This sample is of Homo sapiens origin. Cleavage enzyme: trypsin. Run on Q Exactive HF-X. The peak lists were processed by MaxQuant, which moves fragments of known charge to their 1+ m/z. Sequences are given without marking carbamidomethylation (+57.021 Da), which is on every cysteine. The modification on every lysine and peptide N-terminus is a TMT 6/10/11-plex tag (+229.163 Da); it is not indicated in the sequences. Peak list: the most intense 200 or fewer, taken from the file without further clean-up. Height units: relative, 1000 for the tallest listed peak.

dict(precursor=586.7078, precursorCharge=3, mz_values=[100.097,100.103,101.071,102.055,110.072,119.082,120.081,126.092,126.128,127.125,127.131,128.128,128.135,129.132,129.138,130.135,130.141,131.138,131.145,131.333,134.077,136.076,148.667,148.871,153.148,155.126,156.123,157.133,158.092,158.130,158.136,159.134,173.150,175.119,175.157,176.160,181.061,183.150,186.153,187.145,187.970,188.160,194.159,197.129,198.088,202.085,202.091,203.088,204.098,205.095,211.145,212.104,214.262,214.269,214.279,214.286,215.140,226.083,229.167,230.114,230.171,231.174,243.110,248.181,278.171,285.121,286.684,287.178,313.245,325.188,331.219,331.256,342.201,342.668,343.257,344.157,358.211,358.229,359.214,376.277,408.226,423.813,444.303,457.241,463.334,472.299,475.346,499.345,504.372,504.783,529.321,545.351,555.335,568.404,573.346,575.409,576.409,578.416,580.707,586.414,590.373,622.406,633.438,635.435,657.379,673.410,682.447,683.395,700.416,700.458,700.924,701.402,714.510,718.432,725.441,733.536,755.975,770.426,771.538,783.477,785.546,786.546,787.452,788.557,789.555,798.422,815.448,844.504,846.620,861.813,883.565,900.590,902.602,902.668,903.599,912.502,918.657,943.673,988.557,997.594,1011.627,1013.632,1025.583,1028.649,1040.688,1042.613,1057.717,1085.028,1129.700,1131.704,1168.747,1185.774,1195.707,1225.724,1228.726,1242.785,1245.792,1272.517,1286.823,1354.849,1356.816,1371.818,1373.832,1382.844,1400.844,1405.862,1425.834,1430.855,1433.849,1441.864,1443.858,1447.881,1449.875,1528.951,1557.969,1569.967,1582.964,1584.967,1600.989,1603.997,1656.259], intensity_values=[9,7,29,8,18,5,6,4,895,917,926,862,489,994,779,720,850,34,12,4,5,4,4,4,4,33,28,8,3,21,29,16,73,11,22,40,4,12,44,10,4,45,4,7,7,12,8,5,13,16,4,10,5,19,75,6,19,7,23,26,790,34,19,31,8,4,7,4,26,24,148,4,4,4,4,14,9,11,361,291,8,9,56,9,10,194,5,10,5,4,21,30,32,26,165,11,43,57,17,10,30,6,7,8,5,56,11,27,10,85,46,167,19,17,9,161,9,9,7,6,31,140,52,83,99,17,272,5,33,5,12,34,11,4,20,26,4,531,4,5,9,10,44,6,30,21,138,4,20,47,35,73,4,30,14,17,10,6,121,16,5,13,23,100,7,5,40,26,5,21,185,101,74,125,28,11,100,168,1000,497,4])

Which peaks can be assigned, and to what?
ion	m/z
tag reporter	129.132
tag reporter	127.131
tag reporter	127.125
tag reporter	126.128
tag reporter	128.128
tag reporter	130.141
intact tag	230.171
tag reporter	129.138
tag reporter	130.135
y4	943.673
tag reporter	128.135
b1	359.214
y1	376.277
b5	815.448
b2	472.299
b4	701.402
b3	573.346
y2	733.536
a1	331.219
y5	1057.717
y7	1286.823
b8	1382.844
y8 2+	700.458
y6	1185.774
a4	673.410
a2	444.303
a5	787.452
b7	1025.583
y6-NH3	1168.747
tag reporter	131.138
intact tag isotope	231.174
y3	846.620
b3-H2O	555.335
y5-NH3	1040.688
a3	545.351
immonium Q	101.071
b4-H2O	683.395
int(PLK)	568.404
b6	912.502
int(NPL)	325.188
b5-NH3	798.422
p-H2O 3+	580.707
a8	1354.849
int(TQN)	344.157
tag reporter	131.145
int(NPLK)	682.447
y3 2+	423.813
int(LTQN)	457.241
immonium E	102.055
a7	997.594

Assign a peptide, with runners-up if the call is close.
1. ELTQNPLKK: 0.99

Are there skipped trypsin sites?
1 (after K8).